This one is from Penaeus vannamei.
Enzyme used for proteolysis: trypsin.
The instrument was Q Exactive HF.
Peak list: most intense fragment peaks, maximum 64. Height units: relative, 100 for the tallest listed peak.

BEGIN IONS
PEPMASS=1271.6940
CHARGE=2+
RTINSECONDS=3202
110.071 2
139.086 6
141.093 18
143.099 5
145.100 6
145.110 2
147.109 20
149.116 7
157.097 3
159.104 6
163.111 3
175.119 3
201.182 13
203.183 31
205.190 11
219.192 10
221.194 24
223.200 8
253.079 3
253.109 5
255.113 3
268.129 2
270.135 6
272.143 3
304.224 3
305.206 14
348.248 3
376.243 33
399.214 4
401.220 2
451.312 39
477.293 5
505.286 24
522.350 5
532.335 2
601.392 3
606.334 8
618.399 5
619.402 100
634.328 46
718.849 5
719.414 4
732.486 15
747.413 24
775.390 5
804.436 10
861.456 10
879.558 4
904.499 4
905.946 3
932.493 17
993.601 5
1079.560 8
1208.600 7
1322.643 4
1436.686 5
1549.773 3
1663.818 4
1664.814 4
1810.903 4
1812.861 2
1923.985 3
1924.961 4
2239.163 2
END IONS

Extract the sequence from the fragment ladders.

Precursor m/z 1271.6940, charge 2+, neutral mass 2541.373 Da.

In the y series, reading runs from the C-terminus and begins at water plus a proton (19.018):
y1 451.312: +432.294 = K(+304.21)
y2 522.350: +71.038 = A
y3 619.402: +97.052 = P
y4 732.486: +113.084 = L/I
y5 879.558: +147.072 = F
y6 993.601: +114.043 = N
Going from the last y ion to the whole peptide (MH+): 1548.78 = residues not identified by this step

b series from the N-terminal end, starting value H+ (1.007):
b1 376.243: +375.236 = A with the terminal +304.21
b2 505.286: +129.043 = E
b3 634.328: +129.042 = E
b4 747.413: +113.085 = L/I
b5 804.436: +57.023 = G
b6 861.456: +57.020 = G
b7 932.493: +71.037 = A
b8 1079.560: +147.067 = F
b9 1208.600: +129.040 = E
b10 1322.643: +114.043 = N
b11 1436.686: +114.043 = N
b12 1549.773: +113.087 = L/I
b13 1663.818: +114.045 = N
b14 1810.903: +147.085 = F
b15 1923.985: +113.082 = L/I
Spacing between the final b ion and MH+ minus water: 600.39 = residues not identified by this step

The match is [iTRAQ8plex]-AEEIGGAFENNLNFLPAK[iTRAQ8plex] (calculated mass 2541.369 Da). Caveat: nothing in these steps tells L from I.

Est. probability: 0.99
Annotation: 619.402 is y3; 634.328 is b3; 451.312 is y1; 376.243 is b1; 505.286 is b2; 747.413 is b4; 932.493 is b7; 732.486 is y4; 861.456 is b6; 804.436 is b5; 606.334 is a3; 1079.560 is b8; 1208.600 is b9; 522.350 is y2; 1436.686 is b11; 477.293 is a2; 993.601 is y6; 719.414 is a4; 879.558 is y5; 1322.643 is b10; 904.499 is a7; 1664.814 is b13 13C; 1810.903 is b14; 1663.818 is b13; 1923.985 is b15; 1549.773 is b12; 348.248 is a1; 601.392 is y3-18